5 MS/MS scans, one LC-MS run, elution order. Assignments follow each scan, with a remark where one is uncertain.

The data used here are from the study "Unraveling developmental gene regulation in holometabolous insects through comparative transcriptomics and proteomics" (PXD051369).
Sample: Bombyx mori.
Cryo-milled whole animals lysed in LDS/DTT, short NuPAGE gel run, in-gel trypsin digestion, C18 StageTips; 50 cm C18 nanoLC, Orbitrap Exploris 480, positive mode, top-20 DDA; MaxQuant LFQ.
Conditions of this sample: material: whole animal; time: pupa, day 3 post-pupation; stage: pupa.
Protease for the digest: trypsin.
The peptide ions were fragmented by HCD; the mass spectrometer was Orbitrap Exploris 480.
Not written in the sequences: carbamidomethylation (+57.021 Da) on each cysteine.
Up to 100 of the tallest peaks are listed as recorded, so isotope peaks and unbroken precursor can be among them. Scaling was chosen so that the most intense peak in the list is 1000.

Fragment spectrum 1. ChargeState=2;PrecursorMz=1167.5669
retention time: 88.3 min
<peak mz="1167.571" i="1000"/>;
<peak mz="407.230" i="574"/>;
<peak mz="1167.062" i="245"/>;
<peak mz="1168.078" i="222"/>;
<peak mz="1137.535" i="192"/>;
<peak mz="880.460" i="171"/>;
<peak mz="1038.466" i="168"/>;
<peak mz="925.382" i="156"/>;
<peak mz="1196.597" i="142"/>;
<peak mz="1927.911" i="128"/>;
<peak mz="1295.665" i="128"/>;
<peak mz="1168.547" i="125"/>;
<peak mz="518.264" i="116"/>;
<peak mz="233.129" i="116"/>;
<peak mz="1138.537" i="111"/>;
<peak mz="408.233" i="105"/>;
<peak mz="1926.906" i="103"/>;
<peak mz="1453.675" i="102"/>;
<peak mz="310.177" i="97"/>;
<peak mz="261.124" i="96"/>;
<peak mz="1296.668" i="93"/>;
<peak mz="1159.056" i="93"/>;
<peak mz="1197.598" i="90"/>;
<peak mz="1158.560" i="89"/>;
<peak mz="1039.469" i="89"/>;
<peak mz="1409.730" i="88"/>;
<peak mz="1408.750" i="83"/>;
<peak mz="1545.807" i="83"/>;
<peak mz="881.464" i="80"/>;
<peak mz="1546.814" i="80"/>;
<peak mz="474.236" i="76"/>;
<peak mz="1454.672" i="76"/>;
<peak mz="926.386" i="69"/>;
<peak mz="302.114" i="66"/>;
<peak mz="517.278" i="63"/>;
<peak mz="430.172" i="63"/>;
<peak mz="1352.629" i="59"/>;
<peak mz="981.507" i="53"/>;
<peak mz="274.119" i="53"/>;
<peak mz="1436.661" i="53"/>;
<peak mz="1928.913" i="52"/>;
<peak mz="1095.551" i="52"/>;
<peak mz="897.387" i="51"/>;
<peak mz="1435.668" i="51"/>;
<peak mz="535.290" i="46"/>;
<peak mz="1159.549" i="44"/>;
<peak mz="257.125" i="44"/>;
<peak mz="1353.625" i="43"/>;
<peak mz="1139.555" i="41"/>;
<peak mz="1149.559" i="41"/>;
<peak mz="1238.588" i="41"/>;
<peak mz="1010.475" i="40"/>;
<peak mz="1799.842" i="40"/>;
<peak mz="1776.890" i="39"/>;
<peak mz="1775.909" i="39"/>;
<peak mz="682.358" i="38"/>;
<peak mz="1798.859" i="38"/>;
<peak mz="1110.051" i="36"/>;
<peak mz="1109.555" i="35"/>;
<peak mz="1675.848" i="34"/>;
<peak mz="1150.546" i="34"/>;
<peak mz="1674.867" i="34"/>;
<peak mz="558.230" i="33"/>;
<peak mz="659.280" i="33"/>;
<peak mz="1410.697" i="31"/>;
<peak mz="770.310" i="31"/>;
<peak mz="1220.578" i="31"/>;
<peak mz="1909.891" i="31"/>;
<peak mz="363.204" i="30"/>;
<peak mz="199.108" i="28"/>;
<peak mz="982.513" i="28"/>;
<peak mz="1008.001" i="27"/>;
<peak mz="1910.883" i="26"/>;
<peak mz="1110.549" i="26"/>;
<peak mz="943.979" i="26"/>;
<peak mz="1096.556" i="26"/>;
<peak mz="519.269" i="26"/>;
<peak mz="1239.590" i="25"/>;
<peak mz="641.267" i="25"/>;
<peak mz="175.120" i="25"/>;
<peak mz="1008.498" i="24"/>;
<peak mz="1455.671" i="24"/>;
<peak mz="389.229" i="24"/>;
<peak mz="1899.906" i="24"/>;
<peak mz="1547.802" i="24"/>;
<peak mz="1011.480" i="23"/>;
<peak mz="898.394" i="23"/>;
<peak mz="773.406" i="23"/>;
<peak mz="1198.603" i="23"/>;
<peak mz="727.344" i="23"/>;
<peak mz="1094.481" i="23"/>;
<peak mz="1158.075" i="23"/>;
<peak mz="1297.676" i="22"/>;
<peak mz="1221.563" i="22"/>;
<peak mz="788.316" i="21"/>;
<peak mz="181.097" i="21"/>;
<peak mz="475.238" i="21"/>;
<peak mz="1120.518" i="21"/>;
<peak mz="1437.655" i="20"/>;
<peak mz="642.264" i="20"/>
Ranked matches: {"DWQQTEHLVTNTPTFQPYK picked at isotope +1": "99%"}
Calculated mass: 2332.1124 Da
Cleavages seen: 16 of 18
Ion assignments: 181.097: internal TP-H2O, 199.108: internal TP, 233.129: internal PY-CO, 257.125: internal QQ, 261.124: internal PY, 274.119: a2, 302.114: b2, 310.177: y2, 407.230: y3, 408.233: y3 isotope, 430.172: b3, 474.236: internal PTFQ, 475.238: internal PTFQ isotope, 517.278: y4-H2O, 518.264: y4-NH3, 519.269: y4-NH3 isotope, 535.290: y4, 558.230: b4, 641.267: b5-H2O, 659.280: b5, 682.358: y5, 727.344: b12^2+, 770.310: b6-H2O, 773.406: y13^2+, 788.316: b6, 880.460: y7, 881.464: y7 isotope, 897.387: a7, 898.394: a7 isotope, 925.382: b7, 926.386: b7 isotope, 943.979: y16-NH3^2+, 981.507: y8, 982.513: y8 isotope, 1008.001: y17-NH3^2+, 1008.498: y17-NH3^2+ isotope, 1010.475: a8, 1011.480: a8 isotope, 1038.466: b8, 1039.469: b8 isotope, 1095.551: y9, 1096.556: y9 isotope, 1109.555: y18^2+, 1110.051: y18^2+ isotope, 1110.549: y18^2+ 2nd isotope, 1120.518: b9-NH3, 1137.535: b9, 1138.537: b9 isotope, 1158.560: p-NH3^2+, 1159.056: p-NH3^2+ isotope, 1159.549: p-NH3^2+ 2nd isotope, 1167.062: p^2+, 1167.571: p^2+ isotope, 1168.078: p^2+ 2nd isotope, 1196.597: y10, 1197.598: y10 isotope, 1198.603: y10 2nd isotope, 1220.578: b10-H2O, 1221.563: b10-NH3, 1238.588: b10, 1239.590: b10 isotope, 1295.665: y11, 1296.668: y11 isotope, 1297.676: y11 2nd isotope, 1352.629: b11, 1353.625: b11 isotope, 1408.750: y12, 1435.668: b12-H2O, 1436.661: b12-NH3, 1437.655: b12-NH3 isotope, 1453.675: b12, 1454.672: b12 isotope, 1455.671: b12 2nd isotope, 1545.807: y13, 1546.814: y13 isotope, 1674.867: y14, 1775.909: y15, 1798.859: b15, 1909.891: b16-NH3, 1910.883: b16-NH3 isotope, 1926.906: b16, 1927.911: b16 isotope, 1928.913: b16 2nd isotope

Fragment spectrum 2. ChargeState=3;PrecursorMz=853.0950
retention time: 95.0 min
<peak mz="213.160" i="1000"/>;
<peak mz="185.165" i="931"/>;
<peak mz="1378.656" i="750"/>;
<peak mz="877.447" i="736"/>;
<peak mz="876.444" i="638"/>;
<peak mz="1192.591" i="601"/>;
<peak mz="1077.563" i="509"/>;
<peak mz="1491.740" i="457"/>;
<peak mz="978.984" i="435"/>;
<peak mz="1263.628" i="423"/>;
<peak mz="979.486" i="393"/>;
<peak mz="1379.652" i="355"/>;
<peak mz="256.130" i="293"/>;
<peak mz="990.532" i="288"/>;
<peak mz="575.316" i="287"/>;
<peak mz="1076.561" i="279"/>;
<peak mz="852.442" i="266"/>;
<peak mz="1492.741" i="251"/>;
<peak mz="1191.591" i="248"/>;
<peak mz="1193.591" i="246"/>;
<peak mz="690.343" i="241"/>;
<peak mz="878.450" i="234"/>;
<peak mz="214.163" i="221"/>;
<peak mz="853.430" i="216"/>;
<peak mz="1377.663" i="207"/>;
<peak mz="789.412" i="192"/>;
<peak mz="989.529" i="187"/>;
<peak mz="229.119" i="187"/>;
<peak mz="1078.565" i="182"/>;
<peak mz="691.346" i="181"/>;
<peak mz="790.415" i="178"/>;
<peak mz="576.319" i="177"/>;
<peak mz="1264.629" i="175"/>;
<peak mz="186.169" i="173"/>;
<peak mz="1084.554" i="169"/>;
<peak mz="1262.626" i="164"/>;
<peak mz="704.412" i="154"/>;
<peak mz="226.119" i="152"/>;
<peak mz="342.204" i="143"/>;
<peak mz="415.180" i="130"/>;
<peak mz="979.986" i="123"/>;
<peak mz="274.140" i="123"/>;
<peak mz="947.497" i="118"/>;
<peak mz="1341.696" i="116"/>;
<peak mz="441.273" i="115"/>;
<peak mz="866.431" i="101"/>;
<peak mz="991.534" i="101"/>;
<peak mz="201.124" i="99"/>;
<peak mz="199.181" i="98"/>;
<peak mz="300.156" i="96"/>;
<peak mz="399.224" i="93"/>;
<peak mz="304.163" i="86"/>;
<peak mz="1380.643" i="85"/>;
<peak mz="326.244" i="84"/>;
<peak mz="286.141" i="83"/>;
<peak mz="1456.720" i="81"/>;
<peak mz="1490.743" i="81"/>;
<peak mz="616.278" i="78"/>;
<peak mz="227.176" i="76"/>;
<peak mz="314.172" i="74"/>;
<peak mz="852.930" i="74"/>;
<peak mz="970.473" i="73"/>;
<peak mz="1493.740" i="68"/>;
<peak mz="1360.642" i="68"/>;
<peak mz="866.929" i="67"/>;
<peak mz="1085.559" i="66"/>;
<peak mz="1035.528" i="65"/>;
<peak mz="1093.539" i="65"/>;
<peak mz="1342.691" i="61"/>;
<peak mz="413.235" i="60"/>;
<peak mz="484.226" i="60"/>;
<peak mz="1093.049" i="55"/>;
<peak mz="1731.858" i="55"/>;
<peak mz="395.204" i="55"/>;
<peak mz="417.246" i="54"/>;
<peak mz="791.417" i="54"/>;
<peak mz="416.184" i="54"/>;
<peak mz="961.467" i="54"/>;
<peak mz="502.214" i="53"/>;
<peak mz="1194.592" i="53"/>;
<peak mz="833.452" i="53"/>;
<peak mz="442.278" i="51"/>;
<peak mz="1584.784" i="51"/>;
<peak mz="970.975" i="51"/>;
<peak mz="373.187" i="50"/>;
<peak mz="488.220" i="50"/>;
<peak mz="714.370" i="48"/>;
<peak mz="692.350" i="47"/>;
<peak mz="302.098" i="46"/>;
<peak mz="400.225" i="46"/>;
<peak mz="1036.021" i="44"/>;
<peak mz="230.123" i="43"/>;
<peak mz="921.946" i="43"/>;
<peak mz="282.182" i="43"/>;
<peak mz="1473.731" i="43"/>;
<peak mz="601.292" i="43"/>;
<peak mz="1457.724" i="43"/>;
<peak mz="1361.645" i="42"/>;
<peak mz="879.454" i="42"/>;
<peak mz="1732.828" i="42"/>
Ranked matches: {"SSVVDLPQFQDGSIHNEPVLGYR": "99%"}
Calculated mass: 2556.2609 Da
Cleavages seen: 14 of 22
Protein: Multifunctional fusion protein (101741966, A0A8R1WLM8)
Location: 19-41
Ion assignments: 256.130: b3-H2O, 274.140: b3, 395.204: y3, 704.412: y6, 833.452: y7, 866.431: y15^2+, 866.929: y15^2+ isotope, 921.946: y16-NH3^2+, 947.497: y8, 970.473: y17-NH3^2+, 970.975: y17-NH3^2+ isotope, 978.984: y17^2+, 979.486: y17^2+ isotope, 979.986: y17^2+ 2nd isotope, 1035.528: y18^2+, 1036.021: y18^2+ isotope, 1084.554: y9, 1085.559: y9 isotope, 1093.049: y19^2+, 1341.696: y12, 1342.691: y12 isotope, 1360.642: b13, 1361.645: b13 isotope, 1456.720: y13, 1457.724: y13 isotope, 1473.731: b14, 1584.784: y14, 1731.858: y15

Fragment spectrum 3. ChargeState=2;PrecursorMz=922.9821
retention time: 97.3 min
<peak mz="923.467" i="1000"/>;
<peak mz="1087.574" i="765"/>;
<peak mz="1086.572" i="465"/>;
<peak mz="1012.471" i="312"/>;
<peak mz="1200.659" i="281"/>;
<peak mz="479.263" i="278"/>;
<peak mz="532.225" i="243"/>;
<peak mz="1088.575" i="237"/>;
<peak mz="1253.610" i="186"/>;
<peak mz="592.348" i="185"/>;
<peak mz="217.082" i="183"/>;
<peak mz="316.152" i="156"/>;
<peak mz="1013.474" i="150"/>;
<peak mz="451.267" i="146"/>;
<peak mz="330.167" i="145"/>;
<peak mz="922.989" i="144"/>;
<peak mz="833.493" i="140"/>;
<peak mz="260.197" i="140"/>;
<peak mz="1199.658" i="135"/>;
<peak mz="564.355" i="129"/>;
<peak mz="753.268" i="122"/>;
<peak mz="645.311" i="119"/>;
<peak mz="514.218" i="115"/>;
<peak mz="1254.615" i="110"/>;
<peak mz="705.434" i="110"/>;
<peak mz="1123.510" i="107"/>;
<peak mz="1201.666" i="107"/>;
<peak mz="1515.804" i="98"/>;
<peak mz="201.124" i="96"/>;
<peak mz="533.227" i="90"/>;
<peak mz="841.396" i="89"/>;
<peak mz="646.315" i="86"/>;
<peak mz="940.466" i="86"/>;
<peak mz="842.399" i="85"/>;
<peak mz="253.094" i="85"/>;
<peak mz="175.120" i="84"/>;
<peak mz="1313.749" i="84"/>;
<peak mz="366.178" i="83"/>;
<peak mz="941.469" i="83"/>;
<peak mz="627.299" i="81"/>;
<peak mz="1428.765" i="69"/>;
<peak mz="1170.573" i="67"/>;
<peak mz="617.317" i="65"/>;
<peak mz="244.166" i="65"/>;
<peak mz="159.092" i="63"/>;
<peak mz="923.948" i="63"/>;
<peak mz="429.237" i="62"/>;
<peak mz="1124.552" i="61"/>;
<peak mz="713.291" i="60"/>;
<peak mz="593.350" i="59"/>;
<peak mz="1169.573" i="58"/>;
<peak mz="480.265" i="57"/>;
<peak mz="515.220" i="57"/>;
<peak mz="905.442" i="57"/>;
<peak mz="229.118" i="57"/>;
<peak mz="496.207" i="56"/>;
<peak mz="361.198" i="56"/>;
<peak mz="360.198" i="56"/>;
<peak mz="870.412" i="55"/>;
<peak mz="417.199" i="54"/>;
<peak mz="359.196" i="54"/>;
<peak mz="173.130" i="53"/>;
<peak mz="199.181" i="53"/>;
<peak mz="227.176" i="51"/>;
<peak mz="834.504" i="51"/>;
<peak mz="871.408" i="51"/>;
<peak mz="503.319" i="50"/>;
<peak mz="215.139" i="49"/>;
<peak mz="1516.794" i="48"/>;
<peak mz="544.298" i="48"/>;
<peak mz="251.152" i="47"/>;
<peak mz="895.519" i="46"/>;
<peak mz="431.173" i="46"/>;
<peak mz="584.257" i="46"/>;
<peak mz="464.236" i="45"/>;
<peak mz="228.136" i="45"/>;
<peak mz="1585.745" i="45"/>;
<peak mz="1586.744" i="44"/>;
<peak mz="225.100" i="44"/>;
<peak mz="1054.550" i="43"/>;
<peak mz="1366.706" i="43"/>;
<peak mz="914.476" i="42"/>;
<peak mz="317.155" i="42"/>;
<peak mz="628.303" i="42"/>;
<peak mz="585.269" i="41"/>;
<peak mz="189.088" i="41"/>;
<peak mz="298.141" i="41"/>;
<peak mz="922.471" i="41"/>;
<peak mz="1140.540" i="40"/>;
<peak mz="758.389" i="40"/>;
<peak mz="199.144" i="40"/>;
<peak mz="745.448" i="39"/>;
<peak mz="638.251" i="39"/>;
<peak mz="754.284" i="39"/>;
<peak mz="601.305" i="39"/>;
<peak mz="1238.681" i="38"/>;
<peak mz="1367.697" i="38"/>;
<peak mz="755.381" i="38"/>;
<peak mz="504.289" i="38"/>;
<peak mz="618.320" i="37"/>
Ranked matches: {"TDLSDILPEDLEEKVK picked at isotope +1": "99%"}
Calculated mass: 1842.9462 Da
Cleavages seen: 8 of 15
Protein: Nucleolar protein 58 (101742458, A0A8R2AP36)
Location: 221-236
Ion assignments: 189.088: a2, 217.082: b2, 298.141: internal DLS-H2O, 316.152: internal DLS, 317.155: internal DLS isotope, 330.167: b3, 417.199: b4, 429.237: internal LSDI, 503.319: y4, 514.218: b5-H2O, 515.220: b5-H2O isotope, 532.225: b5, 533.227: b5 isotope, 584.257: internal PEDLE, 617.317: a6, 618.320: a6 isotope, 627.299: b6-H2O, 628.303: b6-H2O isotope, 645.311: b6, 646.315: b6 isotope, 745.448: y6, 758.389: b7, 1086.572: y9, 1087.574: y9 isotope, 1088.575: y9 2nd isotope, 1199.658: y10, 1200.659: y10 isotope, 1201.666: y10 2nd isotope

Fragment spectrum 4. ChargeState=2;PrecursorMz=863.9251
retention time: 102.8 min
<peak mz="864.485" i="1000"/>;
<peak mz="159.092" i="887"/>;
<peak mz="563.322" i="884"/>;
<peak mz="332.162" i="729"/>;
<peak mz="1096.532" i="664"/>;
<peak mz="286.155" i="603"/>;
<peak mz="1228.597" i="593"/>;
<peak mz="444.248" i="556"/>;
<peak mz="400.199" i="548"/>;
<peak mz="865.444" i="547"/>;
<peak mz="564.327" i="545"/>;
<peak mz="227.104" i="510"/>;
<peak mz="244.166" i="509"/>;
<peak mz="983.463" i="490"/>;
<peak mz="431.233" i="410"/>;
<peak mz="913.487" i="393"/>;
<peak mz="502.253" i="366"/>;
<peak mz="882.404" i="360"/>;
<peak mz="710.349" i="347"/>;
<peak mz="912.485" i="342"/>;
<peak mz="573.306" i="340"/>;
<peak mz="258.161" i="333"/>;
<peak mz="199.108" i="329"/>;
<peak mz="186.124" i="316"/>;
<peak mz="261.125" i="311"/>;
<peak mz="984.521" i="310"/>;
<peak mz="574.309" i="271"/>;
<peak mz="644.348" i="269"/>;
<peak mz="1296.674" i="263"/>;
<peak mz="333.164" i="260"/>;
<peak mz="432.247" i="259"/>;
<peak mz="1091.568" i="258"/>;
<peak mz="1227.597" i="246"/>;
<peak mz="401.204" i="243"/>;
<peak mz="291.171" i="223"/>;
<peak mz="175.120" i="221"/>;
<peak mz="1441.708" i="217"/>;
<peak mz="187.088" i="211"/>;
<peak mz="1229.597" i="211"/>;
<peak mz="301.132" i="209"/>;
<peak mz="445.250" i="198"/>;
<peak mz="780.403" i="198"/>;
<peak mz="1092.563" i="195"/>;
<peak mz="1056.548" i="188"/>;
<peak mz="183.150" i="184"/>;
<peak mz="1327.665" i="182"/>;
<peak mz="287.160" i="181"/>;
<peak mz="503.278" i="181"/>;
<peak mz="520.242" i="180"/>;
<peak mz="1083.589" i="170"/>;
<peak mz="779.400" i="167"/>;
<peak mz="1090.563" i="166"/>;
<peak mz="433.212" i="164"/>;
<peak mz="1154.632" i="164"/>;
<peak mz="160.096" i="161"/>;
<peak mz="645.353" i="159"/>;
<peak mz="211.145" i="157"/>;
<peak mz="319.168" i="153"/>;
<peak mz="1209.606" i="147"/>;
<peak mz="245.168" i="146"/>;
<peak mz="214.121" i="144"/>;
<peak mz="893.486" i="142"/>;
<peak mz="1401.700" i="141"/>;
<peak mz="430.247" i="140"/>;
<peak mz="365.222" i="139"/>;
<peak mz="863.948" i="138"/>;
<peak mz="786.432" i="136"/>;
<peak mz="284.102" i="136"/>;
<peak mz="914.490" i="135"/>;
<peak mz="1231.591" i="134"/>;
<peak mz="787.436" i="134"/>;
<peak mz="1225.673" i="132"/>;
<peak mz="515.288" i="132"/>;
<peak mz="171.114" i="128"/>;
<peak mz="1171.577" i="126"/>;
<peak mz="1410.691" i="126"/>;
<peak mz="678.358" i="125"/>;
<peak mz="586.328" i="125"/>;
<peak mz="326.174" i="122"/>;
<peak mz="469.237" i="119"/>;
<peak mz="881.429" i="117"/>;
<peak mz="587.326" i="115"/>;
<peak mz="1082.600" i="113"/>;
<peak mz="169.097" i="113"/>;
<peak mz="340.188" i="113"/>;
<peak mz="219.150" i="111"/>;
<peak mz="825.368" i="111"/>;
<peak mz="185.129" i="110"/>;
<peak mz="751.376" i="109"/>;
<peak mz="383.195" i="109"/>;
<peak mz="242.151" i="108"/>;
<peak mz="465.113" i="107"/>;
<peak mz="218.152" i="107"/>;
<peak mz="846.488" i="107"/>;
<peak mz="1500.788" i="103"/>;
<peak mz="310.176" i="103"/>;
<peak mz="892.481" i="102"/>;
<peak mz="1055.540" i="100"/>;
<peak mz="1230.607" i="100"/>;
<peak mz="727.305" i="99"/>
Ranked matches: {"VWNVGDYITDPTFAK picked at isotope +1": "85%"}
Calculated mass: 1724.8410 Da
Cleavages seen: 10 of 14
Protein: Gamma-glutamyl transpeptidase (100862776, A0A8R2GBJ5)
Location: 207-221
Ion assignments: 159.092: immonium W, 160.096: immonium W isotope, 218.152: y2, 258.161: a2, 286.155: b2, 287.160: b2 isotope, 365.222: y3, 400.199: b3, 401.204: b3 isotope, 563.322: y5, 564.327: y5 isotope, 678.358: y6, 779.400: y7, 780.403: y7 isotope, 892.481: y8, 893.486: y8 isotope, 1055.540: y9, 1056.548: y9 isotope, 1209.606: y11-H2O, 1227.597: y11, 1228.597: y11 isotope, 1229.597: y11 2nd isotope, 1230.607: y11 3rd isotope

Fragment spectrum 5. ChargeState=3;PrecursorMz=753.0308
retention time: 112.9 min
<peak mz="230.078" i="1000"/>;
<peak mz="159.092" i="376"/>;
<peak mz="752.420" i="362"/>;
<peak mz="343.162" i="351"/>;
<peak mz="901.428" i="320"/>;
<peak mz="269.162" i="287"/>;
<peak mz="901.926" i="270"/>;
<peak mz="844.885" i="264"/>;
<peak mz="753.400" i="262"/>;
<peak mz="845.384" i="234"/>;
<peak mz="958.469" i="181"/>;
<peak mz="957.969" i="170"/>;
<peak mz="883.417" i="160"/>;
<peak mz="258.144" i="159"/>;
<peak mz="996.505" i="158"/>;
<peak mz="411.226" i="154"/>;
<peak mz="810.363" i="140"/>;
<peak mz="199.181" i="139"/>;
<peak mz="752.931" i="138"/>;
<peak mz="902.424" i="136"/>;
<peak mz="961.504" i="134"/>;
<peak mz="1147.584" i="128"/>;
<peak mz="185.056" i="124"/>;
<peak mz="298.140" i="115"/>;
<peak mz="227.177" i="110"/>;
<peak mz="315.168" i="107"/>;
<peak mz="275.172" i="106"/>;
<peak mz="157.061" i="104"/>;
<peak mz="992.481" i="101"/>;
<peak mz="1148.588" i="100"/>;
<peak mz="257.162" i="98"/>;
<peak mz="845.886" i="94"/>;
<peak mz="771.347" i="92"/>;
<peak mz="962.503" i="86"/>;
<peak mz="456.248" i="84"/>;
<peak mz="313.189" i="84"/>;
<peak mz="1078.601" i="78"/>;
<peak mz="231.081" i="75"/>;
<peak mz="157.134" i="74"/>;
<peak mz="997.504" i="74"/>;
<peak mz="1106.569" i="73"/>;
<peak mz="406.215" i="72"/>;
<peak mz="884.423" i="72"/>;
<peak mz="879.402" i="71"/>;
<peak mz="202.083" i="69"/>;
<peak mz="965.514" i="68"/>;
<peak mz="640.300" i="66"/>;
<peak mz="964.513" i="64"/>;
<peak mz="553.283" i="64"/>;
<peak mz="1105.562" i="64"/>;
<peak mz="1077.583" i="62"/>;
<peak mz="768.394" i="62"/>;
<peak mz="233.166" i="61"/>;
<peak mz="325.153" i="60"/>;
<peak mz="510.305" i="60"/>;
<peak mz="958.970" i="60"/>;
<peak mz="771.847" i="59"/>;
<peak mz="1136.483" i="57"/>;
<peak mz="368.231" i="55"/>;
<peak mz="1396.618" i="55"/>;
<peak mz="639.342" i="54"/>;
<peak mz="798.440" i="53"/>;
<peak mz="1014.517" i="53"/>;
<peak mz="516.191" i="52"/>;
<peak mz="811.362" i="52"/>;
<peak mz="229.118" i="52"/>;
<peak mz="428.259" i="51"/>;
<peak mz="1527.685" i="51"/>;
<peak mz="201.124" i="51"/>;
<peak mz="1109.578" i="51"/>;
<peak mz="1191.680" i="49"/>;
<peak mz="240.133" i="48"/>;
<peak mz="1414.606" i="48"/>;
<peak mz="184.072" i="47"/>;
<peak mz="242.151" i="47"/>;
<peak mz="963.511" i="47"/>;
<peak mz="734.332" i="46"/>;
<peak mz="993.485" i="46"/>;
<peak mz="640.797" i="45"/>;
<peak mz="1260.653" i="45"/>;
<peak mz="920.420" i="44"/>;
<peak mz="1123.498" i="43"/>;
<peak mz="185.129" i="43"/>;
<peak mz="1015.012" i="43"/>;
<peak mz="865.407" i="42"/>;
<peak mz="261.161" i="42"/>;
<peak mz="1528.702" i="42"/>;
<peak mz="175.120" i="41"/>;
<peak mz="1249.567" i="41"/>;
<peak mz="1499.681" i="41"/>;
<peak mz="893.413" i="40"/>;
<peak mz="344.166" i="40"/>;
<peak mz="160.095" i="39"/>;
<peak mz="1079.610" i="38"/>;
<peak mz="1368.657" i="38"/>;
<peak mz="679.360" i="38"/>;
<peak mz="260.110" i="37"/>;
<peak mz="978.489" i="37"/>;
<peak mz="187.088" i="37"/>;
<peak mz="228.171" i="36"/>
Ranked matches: {"N[Deamidated]NLLLFFDRPSEPCFMQK": "60%", "NN[Deamidated]LLLFFDRPSEPCFMQK": "40%"}
Ion assignments, taking the likeliest candidate: 202.083: a2, 230.078: b2, 231.081: b2 isotope, 257.162: y2-H2O, 258.144: y2-NH3, 275.172: y2, 315.168: a3, 325.153: b3-H2O, 343.162: b3, 344.166: b3 isotope, 406.215: y3, 456.248: b4, 553.283: y4, 640.300: y10^2+, 640.797: y10^2+ isotope, 771.347: y12^2+, 771.847: y12^2+ isotope, 810.363: y6, 811.362: y6 isotope, 844.885: y13^2+, 845.384: y13^2+ isotope, 845.886: y13^2+ 2nd isotope, 901.428: y14^2+, 901.926: y14^2+ isotope, 902.424: y14^2+ 2nd isotope, 957.969: y15^2+, 958.469: y15^2+ isotope, 958.970: y15^2+ 2nd isotope, 978.489: b8, 1014.517: y16^2+, 1015.012: y16^2+ isotope, 1123.498: y9